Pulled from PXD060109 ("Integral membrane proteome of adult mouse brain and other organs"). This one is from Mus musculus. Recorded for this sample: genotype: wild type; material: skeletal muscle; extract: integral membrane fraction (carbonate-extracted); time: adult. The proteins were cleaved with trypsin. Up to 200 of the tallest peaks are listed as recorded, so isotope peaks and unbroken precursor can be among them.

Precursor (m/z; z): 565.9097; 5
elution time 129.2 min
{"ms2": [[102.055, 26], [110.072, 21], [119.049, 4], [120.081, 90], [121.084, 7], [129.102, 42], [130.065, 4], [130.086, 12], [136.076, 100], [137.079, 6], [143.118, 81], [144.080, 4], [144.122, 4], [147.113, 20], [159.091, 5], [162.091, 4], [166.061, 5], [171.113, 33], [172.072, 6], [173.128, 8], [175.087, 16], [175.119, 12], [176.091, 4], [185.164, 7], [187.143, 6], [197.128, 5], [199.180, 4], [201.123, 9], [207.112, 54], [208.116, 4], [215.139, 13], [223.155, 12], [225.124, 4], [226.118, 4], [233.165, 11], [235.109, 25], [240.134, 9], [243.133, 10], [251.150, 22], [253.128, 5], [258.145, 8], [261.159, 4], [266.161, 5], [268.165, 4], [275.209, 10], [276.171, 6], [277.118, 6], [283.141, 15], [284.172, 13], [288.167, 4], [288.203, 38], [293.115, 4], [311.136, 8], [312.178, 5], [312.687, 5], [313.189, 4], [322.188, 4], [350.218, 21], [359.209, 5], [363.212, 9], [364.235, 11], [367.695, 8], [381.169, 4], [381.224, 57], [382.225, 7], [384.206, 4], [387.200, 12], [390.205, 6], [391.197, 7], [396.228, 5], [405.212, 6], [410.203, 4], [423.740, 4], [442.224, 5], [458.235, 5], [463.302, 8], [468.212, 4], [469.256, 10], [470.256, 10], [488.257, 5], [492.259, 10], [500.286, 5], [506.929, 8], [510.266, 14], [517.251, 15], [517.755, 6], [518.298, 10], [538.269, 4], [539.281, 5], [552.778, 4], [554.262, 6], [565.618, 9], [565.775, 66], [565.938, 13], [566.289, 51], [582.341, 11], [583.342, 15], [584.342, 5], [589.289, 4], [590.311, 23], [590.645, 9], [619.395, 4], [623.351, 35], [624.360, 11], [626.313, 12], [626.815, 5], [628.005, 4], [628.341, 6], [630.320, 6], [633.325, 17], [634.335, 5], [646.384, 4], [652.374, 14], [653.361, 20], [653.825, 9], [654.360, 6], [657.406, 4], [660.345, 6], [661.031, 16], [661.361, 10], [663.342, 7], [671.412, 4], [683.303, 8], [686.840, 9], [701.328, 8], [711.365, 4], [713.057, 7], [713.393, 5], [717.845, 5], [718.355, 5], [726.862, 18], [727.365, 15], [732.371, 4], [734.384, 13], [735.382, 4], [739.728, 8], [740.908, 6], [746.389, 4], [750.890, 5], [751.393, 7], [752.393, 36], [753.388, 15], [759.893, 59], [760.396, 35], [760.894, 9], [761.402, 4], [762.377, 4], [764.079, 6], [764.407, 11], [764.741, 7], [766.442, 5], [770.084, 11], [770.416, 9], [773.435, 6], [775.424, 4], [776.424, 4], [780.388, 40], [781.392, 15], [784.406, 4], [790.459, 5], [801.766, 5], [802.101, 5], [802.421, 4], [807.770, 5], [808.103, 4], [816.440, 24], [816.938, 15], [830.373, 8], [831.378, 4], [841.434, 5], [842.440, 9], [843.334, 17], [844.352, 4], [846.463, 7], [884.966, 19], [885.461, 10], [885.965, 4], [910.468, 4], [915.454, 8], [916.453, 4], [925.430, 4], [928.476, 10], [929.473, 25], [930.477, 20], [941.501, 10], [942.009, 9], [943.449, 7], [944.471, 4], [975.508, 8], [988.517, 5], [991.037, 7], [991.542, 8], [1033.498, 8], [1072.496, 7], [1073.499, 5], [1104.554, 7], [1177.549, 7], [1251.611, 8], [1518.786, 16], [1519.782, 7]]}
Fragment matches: y1 +K (147.113) | y2 +K (275.209) | y5 +KNE (646.384) | y6 +E (775.424) | y7 +A (846.463) | y7++ (423.740) | y8 +E (975.508) | y8++ (488.257) | y9 +E (1104.554) | y9++ (552.778) | y10 +F (1251.611) | y10++ (626.313) | y12++ +GL (711.365) | y13 +P (1518.786) | y13++ (759.893) | y13+++ (506.929) | y14++ +L (816.440) | y15++ +H (884.966) | y15+++ (590.311) | y16++ +I (941.501) | y16+++ (628.005) | y17++ +V (991.037) | y17+++ (661.031) | y19+++ +GV (713.057) | y22+++ +IGN (807.770) | b2 +AV (171.113) | b3 +S (258.145) | b4 +F (405.212) | b5 +I (518.298) | b8 +GNG (746.389) | b22+++ (770.084) | y1-H2O (129.102) | y1-NH3 (130.086) | y13-H2O++ (750.890) | b3-H2O (240.134) | b4-H2O (387.200) | b5-H2O (500.286) | a2 (143.118) | int LPG (268.165) | int VIH (350.218) | int IHL (364.235) | int VIHL (463.302) | Imm-E (102.055) | Imm-H (110.072) | Imm-F (120.081) | Imm-F M+1 (121.084) | a2 M+1 (144.122) | y15+++ M+1 (590.645) | y10++ M+1 (626.815) | y16+++ M+1 (628.341) | y17+++ M+1 (661.361) | y19+++ M+1 (713.393) | y13-H2O++ M+1 (751.393) | y13++ M+1 (760.396) | y13++ M+2 (760.894) | y13++ M+3 (761.402) | b22+++ M+1 (770.416) | y6 M+1 (776.424) | y22+++ M+1 (808.103) | y14++ M+1 (816.938) | y15++ M+1 (885.461) | y15++ M+2 (885.965) | y16++ M+1 (942.009) | y17++ M+1 (991.542) | y13 M+1 (1519.782)
Possible identities: {"AVSFIGNGVVIHLPGLFEEAEKNEKK": "99%"}
Chemical formula: C129H205N33O38; Share of listed intensity explained: 38%; Backbone bonds with an ion: 21 of 25; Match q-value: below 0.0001; Organism: Mus musculus; Residues the ladder does not order: A1-V2, G6-N7, G15-L16, N23-E24